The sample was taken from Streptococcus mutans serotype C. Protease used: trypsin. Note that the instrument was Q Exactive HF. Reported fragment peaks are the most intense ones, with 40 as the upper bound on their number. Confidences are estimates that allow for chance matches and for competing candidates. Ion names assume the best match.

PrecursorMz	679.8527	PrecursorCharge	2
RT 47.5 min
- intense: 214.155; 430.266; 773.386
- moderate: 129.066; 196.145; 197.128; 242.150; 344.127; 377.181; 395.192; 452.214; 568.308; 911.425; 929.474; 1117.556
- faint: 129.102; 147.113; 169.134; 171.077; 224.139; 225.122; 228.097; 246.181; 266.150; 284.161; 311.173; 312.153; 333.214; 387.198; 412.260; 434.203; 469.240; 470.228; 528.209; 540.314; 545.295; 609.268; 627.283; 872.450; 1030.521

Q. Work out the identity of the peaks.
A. 129.102 = y1-H2O+, 147.113 = y1+, 169.134 = VP-CO internal, 197.128 = VP internal, 214.155 = a2+, 224.139 = b2-H2O+, 225.122 = b2-NH3+, 242.150 = b2+, 246.181 = y2+, 266.150 = PSV-H2O internal, 284.161 = PSV internal, 311.173 = b3-H2O+, 312.153 = b3-NH3+, 333.214 = y3+, 344.127 = PMD internal, 387.198 = y7++, 412.260 = y4-H2O+, 430.266 = y4+, 469.240 = b5-H2O+, 470.228 = b5-NH3+, 528.209 = PMDPS internal, 545.295 = y5+, 568.308 = b6-H2O+, 627.283 = PMDPSV internal, 773.386 = y7+, 872.450 = y8+, 911.425 = b9-H2O+, 929.474 = y9+, 1030.521 = y10+, 1117.556 = y11+

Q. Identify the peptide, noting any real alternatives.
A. QISTGVPMDPSVK - 0.99